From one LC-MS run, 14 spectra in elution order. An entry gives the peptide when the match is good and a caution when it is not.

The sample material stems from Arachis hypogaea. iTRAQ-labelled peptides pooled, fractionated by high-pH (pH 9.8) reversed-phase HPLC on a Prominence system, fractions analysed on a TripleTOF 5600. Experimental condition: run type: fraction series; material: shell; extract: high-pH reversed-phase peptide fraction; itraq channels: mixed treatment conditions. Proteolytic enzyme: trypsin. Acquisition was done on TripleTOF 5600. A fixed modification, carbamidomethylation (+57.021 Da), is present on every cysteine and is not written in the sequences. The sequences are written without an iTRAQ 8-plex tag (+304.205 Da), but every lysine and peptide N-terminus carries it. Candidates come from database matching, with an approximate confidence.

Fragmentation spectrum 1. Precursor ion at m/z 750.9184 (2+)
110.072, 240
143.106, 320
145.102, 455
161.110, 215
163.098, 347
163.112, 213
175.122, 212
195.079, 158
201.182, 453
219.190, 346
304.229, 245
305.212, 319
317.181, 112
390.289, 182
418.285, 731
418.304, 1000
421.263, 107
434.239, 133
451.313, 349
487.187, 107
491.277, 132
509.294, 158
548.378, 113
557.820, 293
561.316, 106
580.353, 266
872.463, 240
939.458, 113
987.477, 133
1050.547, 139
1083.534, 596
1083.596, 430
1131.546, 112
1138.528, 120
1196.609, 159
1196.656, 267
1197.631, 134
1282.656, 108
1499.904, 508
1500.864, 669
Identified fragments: none
Peptide: unidentified
Precursor neutral mass: 1499.822 Da

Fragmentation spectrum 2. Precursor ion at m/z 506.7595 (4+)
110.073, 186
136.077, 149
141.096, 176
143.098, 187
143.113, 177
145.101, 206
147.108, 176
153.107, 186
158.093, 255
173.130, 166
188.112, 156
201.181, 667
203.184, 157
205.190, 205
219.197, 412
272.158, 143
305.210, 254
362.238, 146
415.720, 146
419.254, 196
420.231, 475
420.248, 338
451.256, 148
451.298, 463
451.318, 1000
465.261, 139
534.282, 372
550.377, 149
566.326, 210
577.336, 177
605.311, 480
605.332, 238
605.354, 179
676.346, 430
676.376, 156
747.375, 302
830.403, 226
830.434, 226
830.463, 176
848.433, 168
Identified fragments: none
Peptide: unknown
Precursor neutral mass: 2023.009 Da

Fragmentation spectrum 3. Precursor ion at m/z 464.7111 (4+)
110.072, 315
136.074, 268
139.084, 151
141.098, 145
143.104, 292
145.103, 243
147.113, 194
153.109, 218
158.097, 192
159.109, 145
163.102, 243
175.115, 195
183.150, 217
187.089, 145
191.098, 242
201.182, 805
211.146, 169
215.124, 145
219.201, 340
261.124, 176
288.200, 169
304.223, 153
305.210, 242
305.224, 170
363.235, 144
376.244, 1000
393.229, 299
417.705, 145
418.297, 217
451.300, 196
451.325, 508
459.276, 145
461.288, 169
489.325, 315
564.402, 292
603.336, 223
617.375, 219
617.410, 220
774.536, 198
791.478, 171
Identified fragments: none
Peptide: unassigned
Precursor neutral mass: 1854.815 Da

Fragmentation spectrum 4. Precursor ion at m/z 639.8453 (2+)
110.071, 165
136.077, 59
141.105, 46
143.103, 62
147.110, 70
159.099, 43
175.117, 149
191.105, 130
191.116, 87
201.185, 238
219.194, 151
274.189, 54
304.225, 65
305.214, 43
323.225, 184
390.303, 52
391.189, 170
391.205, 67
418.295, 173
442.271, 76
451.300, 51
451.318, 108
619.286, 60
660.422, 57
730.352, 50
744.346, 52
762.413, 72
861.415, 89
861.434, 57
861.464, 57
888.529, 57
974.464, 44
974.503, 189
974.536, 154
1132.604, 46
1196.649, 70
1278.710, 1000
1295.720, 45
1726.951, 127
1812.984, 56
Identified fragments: y(1) at 175.117 | y(3) at 391.189 | y(7) at 861.434 | b(1) at 418.295 | b(3) at 660.422 | b(5) at 888.529 | a(1) at 390.303 | parent at 1278.710 | intact tag at 305.214
Peptide: LLELDSER (55%)
Precursor neutral mass: 1277.676 Da

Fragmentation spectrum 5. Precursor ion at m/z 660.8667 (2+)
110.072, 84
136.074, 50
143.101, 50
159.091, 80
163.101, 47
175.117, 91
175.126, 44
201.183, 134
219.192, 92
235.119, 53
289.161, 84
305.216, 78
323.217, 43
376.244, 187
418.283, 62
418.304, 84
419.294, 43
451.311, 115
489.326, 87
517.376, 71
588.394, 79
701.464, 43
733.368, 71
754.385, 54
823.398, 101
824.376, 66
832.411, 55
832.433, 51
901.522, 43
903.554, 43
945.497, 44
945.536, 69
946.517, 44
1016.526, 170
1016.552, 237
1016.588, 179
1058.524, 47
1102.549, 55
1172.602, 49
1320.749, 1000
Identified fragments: y(1) at 175.117 | y(2) at 289.161 | y(6) at 733.368 | y(7) at 832.433 | y(8) at 945.536 | b(1) at 376.244 | b(2) at 489.326 | b(3) at 588.394 | b(6) at 903.554 | parent at 1320.749
Peptide: ALVLAMENR (99%)
Precursor mass error: -26.5 ppm
Precursor neutral mass: 1319.719 Da

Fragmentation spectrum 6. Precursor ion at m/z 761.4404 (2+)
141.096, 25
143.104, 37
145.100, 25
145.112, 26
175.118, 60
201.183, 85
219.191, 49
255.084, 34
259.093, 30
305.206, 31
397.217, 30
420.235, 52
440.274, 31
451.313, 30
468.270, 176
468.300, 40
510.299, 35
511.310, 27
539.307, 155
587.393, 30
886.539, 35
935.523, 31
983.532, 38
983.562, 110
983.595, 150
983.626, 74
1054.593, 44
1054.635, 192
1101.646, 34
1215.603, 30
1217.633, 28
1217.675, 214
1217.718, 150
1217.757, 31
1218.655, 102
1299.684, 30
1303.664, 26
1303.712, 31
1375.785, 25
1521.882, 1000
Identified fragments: y(1) at 175.118 | y(5) at 587.393 | y(8) at 886.539 | y(9) at 983.595 | y(10) at 1054.635 | b(1) at 468.270 | b(2) at 539.307 | b(6) at 935.523 | a(1) at 440.274 | a(2) at 511.310 | int(PGIEI) at 510.299
Peptide: YAPGIEIISVR (99%)
Precursor mass error: -13.6 ppm
Precursor neutral mass: 1520.866 Da

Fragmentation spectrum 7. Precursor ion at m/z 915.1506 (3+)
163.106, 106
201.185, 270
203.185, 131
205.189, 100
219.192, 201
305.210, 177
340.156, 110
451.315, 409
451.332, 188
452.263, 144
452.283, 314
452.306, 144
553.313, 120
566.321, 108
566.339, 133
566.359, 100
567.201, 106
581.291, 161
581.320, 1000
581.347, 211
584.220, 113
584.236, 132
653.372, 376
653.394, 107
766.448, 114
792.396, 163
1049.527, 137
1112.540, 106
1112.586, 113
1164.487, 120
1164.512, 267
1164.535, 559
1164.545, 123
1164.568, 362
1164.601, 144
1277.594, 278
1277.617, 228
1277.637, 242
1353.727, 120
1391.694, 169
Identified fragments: none
Peptide: unidentified
Precursor neutral mass: 2742.430 Da

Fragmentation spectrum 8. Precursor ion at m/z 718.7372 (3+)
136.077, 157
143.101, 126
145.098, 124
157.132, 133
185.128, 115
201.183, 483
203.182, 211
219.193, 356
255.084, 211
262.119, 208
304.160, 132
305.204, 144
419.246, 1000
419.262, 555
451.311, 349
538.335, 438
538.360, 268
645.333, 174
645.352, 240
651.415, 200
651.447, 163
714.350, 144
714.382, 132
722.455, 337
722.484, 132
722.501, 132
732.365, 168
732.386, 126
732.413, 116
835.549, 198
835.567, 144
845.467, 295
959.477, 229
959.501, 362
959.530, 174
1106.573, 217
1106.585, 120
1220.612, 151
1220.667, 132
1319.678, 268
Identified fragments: y(1) at 451.311 | y(2) at 538.360 | y(3) at 651.447 | y(4) at 722.484 | y(5) at 835.549 | b(1) at 419.262 | b(3) at 645.352 | b(4) at 732.386 | b(5) at 845.467 | b(6) at 959.501 | b(7) at 1106.573 | b(8) at 1220.612 | b(9) at 1319.678 | b(4)-H2O at 714.382
Peptide: NPESLNFNVIAISK (99%)
Precursor mass error: -18.9 ppm
Precursor neutral mass: 2153.190 Da

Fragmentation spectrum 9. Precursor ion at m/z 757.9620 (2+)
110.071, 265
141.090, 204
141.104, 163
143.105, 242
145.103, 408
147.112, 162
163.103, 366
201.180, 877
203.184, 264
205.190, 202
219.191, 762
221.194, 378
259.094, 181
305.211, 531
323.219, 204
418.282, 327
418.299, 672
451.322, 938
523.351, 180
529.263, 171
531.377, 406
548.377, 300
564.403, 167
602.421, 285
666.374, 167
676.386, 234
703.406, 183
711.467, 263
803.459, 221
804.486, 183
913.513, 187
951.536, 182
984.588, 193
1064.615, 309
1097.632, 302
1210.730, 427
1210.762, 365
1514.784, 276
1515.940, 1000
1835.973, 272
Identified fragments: y(1) at 451.322 | y(2) at 564.403 | y(3) at 711.467 | y(5) at 913.513 | y(7) at 1097.632 | b(1) at 418.299 | b(2) at 531.377 | b(3) at 602.421 | b(5) at 804.486 | b(6) at 951.536 | b(7) at 1064.615 | intact tag at 305.211
Peptide: LLASDFLK (80%)
Precursor neutral mass: 1513.909 Da

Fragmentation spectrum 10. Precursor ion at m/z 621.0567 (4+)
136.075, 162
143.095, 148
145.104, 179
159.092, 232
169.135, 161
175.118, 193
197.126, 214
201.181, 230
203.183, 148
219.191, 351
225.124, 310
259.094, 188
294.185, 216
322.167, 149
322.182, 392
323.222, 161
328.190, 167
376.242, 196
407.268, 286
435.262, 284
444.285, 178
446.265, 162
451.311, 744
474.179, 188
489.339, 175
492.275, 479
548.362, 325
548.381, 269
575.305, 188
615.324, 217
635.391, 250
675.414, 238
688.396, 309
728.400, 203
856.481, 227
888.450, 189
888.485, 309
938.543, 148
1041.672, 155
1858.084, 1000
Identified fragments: none
Peptide: no peptide assigned
Precursor neutral mass: 2480.198 Da

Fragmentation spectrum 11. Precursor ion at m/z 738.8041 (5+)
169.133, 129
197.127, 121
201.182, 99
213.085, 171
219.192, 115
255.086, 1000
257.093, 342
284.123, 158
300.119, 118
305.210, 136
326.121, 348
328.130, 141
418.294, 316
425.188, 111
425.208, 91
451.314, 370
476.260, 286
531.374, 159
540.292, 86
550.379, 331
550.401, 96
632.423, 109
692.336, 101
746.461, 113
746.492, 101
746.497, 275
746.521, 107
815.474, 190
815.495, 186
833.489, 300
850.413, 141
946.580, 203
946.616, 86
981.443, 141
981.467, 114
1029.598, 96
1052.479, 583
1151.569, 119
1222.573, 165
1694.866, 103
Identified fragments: y(1) at 451.314 | y(2) at 550.379 | y(4) at 746.497 | y(7) at 1029.598 | b(1) at 418.294 | b(2) at 531.374 | b(3) at 632.423 | b(5) at 746.461 | b(6) at 833.489 | b(7) at 946.580 | b(14) at 1694.866 | b(6)-H2O at 815.474 | int(PTIVE) at 540.292 | intact tag at 305.210
Peptide: ILTGGSIVDSEGNFVQPTIVEISPDAPVVK (90%)
Precursor mass error: -14.8 ppm
Precursor neutral mass: 3688.984 Da

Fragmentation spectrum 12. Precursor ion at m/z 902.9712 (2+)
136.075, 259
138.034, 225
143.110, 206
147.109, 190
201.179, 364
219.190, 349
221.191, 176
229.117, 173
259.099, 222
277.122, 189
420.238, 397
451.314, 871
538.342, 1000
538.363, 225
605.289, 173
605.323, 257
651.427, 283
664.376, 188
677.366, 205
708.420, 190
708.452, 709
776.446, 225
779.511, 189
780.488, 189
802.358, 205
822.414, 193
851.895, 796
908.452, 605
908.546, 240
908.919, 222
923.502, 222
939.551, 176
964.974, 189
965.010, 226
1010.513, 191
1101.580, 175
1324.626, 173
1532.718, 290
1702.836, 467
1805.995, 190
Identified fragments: none
Peptide: unidentified
Precursor neutral mass: 1803.928 Da

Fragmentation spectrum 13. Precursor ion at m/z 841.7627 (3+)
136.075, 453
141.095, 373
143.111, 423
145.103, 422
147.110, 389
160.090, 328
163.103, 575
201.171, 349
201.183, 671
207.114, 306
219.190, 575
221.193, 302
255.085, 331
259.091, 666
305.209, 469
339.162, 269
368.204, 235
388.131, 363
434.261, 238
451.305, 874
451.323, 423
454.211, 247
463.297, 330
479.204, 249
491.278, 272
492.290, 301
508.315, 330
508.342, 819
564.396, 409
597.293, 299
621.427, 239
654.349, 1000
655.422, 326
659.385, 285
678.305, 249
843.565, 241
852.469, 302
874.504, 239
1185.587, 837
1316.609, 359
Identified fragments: y(1) at 451.323 | y(2) at 508.342 | y(3) at 621.427 | b(2) at 654.349 | b(4) at 852.469 | b(7) at 1185.587 | b(8) at 1316.609 | a(1) at 463.297 | imm. Y at 136.075
Peptide: WYPTFADMLETENLGK (85%)
Precursor mass error: -12.4 ppm
Precursor neutral mass: 2522.266 Da

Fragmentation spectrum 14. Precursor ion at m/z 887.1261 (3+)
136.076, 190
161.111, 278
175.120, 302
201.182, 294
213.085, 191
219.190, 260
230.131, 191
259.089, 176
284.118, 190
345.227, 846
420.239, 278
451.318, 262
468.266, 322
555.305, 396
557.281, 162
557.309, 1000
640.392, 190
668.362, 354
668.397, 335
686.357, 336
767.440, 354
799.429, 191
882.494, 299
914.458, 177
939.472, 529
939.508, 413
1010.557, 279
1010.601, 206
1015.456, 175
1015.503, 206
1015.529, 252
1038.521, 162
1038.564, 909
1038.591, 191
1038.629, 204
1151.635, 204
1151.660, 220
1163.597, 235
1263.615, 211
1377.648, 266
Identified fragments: y(1) at 175.120 | y(3) at 345.227 | y(5) at 557.309 | y(6) at 686.357 | y(7) at 799.429 | y(8) at 914.458 | y(9) at 1015.503 | y(11) at 1263.615 | y(12) at 1377.648 | b(2) at 555.305 | b(3) at 668.397 | b(5) at 882.494 | b(6) at 939.508 | b(7) at 1038.564 | b(8) at 1151.660 | a(3) at 640.392 | int(PD) at 213.085 | imm. Y at 136.076
Peptide: YSLVDGVIMNTFTDLEPDAVR (99%)
Precursor mass error: +1.8 ppm
Precursor neutral mass: 2658.356 Da